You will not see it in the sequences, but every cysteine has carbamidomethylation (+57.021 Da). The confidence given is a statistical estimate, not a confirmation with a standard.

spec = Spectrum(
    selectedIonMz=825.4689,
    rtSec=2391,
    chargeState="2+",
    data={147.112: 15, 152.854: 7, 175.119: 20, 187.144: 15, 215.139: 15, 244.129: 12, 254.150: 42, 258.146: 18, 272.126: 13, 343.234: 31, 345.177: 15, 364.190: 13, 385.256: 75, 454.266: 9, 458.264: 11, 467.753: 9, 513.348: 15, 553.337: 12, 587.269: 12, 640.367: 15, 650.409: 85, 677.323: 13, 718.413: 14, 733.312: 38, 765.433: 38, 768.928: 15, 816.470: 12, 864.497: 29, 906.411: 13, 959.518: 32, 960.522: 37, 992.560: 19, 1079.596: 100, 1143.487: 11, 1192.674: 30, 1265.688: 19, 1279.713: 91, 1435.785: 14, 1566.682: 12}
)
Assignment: LTGVSISQVN[Deamidated]HKPLR
Conf.: 0.99
PTMs: deamidation on N10 | Calculated monoisotopic mass: 1648.9261 Da | Share of listed intensity explained: 73% | Cleavages seen: 12 of 14 | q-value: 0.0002 | From protein: Flotillin-1 (FLOT1, O75955)
What each peak is:
mz,ion
175.12,y(1)
385.26,y(3)
513.35,y(4)
650.41,y(5)
765.43,y(6)
864.50,y(7)
992.56,y(8)
1079.60,y(9)
1192.67,y(10)
1279.71,y(11)
640.37,y(11)^2
1435.79,y(13)
718.41,y(13)^2
768.93,y(14)^2
215.14,b(2)
458.26,b(5)
1265.69,b(12)
254.15,b(3)-H2O
553.34,b(6)-H2O
187.14,a(2)
816.47,prec-H2O^2
244.13,int GVS
258.15,int TGV
345.18,int TGVS

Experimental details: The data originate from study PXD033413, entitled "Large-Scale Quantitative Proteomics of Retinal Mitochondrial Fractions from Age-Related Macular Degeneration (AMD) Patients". Organism(s): Homo sapiens. Experimental condition: material: retinal pigment epithelium, organelle-enriched fraction; clinical group: early AMD (Minnesota Grading System stage 2). Digested with trypsin. Data were collected on Orbitrap Fusion Lumos.